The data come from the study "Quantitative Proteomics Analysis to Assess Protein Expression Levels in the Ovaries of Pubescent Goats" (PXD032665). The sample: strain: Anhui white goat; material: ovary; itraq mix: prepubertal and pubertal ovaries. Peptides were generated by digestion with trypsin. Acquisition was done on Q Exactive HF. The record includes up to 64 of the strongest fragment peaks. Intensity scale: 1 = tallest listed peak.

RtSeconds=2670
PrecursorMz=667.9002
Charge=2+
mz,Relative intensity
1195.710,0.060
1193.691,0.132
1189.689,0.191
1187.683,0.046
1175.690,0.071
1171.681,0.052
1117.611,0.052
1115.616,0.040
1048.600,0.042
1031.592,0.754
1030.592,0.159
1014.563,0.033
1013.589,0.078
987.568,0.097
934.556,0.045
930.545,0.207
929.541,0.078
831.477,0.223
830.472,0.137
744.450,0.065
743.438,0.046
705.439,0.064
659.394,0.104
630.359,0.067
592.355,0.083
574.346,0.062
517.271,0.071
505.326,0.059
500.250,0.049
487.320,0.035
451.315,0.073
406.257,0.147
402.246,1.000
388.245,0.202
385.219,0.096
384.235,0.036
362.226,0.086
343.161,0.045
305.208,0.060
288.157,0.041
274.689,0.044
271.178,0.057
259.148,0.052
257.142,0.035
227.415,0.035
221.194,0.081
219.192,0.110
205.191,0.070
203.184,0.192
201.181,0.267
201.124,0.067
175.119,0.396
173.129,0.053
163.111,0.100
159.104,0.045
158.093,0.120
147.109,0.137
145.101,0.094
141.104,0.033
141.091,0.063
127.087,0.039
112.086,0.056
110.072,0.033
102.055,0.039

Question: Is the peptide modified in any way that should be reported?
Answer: Reportable modification: yes; an iTRAQ 8-plex tag on the N-terminus.

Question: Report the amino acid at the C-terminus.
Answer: Arginine [R].

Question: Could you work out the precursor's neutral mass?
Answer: (m/z − 1.00728) × 2 = 1333.786 Da.

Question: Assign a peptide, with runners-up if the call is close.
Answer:
* [iTRAQ8plex]-TVSLLDGGLR: confident, 99%

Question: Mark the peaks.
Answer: y1 = 175.119; y4 = 402.246; y5 = 517.271; y6 = 630.359; y7 = 743.438; y8 = 830.472; y9 = 929.541; b1 = 406.257; b2 = 505.326; b3 = 592.355; b4 = 705.439; y1-NH3 = 158.093; y2-NH3 = 271.178; y4-H2O = 384.235; y4-NH3 = 385.219; y5-NH3 = 500.250; b2-H2O = 487.320; b3-H2O = 574.346; parent-NH3++ = 659.394; internal-LDGG = 343.161; immonium R-NH3 = 112.086

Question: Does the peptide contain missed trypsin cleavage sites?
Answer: No, none.

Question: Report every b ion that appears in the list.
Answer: b1, b2, b3 and b4.